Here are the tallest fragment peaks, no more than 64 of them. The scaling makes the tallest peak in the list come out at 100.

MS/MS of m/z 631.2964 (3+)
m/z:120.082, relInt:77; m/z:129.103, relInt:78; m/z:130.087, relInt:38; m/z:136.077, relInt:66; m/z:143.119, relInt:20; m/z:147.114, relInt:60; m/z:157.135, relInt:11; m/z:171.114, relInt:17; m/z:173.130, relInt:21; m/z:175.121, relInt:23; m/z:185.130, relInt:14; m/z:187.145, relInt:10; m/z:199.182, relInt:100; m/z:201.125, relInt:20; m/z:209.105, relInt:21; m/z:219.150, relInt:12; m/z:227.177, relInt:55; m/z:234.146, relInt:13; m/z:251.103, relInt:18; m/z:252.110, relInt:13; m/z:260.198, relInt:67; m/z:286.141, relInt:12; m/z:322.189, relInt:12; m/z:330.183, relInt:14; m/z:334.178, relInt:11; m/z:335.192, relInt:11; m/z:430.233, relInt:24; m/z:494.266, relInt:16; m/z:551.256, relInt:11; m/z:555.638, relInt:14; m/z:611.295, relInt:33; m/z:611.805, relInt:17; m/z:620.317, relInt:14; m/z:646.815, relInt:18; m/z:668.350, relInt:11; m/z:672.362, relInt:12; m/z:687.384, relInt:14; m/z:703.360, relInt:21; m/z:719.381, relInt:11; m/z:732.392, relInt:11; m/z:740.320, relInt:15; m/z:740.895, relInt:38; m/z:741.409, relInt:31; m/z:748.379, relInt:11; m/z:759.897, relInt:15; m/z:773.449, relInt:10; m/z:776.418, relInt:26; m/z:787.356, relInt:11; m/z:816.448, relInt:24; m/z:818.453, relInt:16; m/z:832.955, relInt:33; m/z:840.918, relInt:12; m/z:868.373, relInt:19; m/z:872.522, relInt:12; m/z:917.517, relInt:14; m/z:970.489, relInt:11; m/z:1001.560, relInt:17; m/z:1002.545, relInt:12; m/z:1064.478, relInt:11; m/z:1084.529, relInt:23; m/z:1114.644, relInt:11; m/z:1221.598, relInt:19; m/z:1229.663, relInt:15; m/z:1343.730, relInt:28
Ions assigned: 147.114 (y1+) | 234.146 (y2+) | 335.192 (y3+) | 740.320 (y6+) | 868.373 (y7+) | 201.125 (b2+) | 732.392 (b7+) | 129.103 (y1-H2O+) | 130.087 (y1-NH3+) | 330.183 (b3-H2O+) | 173.130 (a2+) | 286.141 (int AVD) | 334.178 (int SFV) | 120.082 (imm(F)) | 136.077 (imm(Y))
Suggested sequence: LSFVAVDYEQEM(ox)ETSK [probable, 90%]
Modified residues: oxidation on M12 | Precursor error: +6.2 ppm | Explained intensity: 32% | Bond coverage: 7 of 15 | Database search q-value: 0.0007 | Precursor neutral mass: 1890.867 Da | Stretches of unproven order: L1-S2, F3-D7, Y8-E9, E11-E13

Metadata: Material from Arabidopsis thaliana was analysed. Sample conditions: strain: Col-0; genotype: wild type; material: seedlings (cotyledons); treatment: lincomycin; time: 6 days after sowing; extract: soluble protein fraction. The proteins were cleaved with trypsin. The instrument was Q Exactive.